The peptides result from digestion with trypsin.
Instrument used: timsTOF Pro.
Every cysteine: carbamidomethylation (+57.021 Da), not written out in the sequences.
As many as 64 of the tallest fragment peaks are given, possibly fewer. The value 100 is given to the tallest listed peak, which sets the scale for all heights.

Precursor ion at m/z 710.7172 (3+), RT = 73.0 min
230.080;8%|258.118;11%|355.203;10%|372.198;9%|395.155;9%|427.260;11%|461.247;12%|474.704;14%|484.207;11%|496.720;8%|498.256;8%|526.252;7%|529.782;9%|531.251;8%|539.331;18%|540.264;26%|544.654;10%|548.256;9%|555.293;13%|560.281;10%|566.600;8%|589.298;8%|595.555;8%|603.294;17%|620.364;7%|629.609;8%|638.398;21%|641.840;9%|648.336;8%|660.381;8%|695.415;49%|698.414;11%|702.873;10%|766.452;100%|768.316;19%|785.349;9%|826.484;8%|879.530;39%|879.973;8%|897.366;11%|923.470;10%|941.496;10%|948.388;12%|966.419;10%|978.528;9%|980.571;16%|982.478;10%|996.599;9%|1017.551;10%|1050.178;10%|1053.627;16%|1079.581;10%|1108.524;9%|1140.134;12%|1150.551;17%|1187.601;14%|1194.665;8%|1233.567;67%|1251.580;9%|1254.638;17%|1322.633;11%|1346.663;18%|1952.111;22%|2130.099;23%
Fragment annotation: 355.203 (y(3)) | 474.704 (b(8)-H2O++) | 531.251 (b(9)-H2O++) | 539.331 (y(5)) | 540.264 (b(9)++) | 589.298 (b(5)-CH4SO) | 638.398 (y(6)) | 695.415 (y(7)) | 766.452 (y(8)) | 768.316 (b(6)) | 879.530 (y(9)) | 948.388 (b(8)-H2O) | 966.419 (b(8)) | 980.571 (y(10)) | 1150.551 (b(10)) | 1233.567 (b(11)-H2O) | 1251.580 (b(11)) | 1346.663 (b(12)-H2O) | 2130.099 (parent)
Assignment: YM[Oxidation]VDKDPTLATIAGVIAHAK
Conf.: confident, 99%
PTMs: oxidation on M2 | Elemental formula: C95H156N24O29S | Order not shown by the fragments: Y1-D6, P7-T8, I16-A17, H18-K20